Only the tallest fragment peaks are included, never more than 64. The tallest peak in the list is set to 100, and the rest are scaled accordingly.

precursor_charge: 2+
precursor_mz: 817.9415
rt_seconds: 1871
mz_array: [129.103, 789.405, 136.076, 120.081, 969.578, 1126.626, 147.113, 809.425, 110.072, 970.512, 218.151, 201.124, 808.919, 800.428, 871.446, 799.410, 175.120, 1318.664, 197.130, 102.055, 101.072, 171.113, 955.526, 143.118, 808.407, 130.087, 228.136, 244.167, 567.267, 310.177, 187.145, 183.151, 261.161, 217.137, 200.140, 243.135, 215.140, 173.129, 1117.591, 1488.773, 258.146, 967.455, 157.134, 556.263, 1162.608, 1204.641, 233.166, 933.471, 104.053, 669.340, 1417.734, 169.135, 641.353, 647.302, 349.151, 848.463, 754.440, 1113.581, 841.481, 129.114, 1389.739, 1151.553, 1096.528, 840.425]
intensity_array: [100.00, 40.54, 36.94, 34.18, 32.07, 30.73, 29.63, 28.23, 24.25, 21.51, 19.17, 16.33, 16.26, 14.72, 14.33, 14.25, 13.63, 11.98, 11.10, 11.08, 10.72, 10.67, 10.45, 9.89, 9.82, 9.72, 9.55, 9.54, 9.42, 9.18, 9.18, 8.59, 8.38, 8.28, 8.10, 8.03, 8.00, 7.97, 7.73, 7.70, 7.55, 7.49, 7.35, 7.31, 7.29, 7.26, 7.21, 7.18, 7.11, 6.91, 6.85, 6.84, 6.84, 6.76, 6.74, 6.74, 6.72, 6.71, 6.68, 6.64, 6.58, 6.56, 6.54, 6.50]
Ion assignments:
147.113 y1
218.151 y2
871.446 b7
970.512 b8
1117.591 b9
1318.664 b12
1417.734 b13
1488.773 b14
129.103 y1-H2O
130.087 y1-NH3
200.140 y2-H2O
201.124 y2-NH3
129.114 a1
1389.739 a13
809.425 prec-NH3++
228.136 int GVA
349.151 int FSGG
102.055 imm(E)
104.053 imm(M)
120.081 imm(F)
Ranked matches:
1. RMNLENIVFSGGVAK (90%)
Molecular formula: C71H119N21O21S
Theoretical neutral mass: 1633.8610 Da
Matched intensity: 42%
Bonds covered: 6 of 14
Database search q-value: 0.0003
Protein: 2-hydroxyglutaryl-CoA dehydratase (Component A) related protein (MMP0349, Q6M0C2)
Protein positions: 194-208
Precursor neutral mass: 1633.868 Da

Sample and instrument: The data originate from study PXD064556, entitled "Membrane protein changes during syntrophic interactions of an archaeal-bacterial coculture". The study's record names Nitratidesulfovibrio vulgaris str. Hildenborough and Methanococcus maripaludis S2. The sample: treatment: monoculture; material: whole cells; medium: CCMA medium, anaerobic, 37 °C; time: stationary phase. The protein sample was treated with trypsin for digestion. The instrument was Orbitrap Exploris 480, and the fragmentation method was HCD.